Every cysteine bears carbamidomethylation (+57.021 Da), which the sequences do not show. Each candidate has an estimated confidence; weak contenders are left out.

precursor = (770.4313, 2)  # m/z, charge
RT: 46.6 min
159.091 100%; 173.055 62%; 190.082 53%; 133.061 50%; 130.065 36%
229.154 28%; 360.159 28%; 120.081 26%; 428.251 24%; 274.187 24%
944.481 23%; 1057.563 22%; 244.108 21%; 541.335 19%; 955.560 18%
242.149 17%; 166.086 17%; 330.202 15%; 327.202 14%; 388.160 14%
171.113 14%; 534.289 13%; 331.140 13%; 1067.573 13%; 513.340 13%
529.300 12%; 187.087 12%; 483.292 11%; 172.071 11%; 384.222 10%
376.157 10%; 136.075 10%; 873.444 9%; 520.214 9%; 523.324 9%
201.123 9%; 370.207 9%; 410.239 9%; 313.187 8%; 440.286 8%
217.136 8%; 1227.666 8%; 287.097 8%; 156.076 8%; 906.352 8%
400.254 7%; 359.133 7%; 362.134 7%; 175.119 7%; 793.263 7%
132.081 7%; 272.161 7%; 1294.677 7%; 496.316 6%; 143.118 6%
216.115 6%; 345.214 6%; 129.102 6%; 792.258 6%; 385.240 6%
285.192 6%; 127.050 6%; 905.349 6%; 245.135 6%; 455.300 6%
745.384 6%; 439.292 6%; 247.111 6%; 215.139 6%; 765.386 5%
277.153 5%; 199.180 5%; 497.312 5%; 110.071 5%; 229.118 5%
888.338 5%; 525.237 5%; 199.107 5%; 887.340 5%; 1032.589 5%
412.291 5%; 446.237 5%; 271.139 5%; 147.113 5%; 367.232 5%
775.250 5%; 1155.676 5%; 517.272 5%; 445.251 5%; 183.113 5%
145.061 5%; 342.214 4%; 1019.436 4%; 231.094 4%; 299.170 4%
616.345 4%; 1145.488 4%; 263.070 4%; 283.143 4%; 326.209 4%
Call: VAAAGIIAQEVAGDVR
Match confidence: almost certain
Elemental formula: C66H114N20O22 | Matched intensity: 17% | Backbone bonds with an ion: 13 of 15 | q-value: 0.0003 | Protein: Elongation factor 2 (LOS1, Q9ASR1) | Location: 40-55 | Measured neutral mass: 1538.848 Da | Termini: one end was not made by the enzyme | Stretches of unproven order: V1-A2, G13-D14
Marked peaks:
- a2, 143.12
- b2, 171.11
- y1, 175.12
- b3, 242.15
- y2, 274.19
- a4, 285.19
- b4, 313.19
- a5, 342.21
- b5, 370.21
- y4, 446.24
- a6, 455.30
- b6, 483.29
- y5, 517.27
- y6, 616.35
- y7, 745.38
- y8, 873.44
- y9, 944.48
- y10, 1057.56
- y12, 1227.67

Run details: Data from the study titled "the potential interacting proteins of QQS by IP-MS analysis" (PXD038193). Sample: Arabidopsis thaliana. Experimental condition: material: anthers; time: flower stage 12-15; genotype: wild type; extract: anti-FLAG immunoprecipitation. The proteins had been digested by trypsin. The peptide ions were fragmented by HCD; the mass spectrometer was LTQ.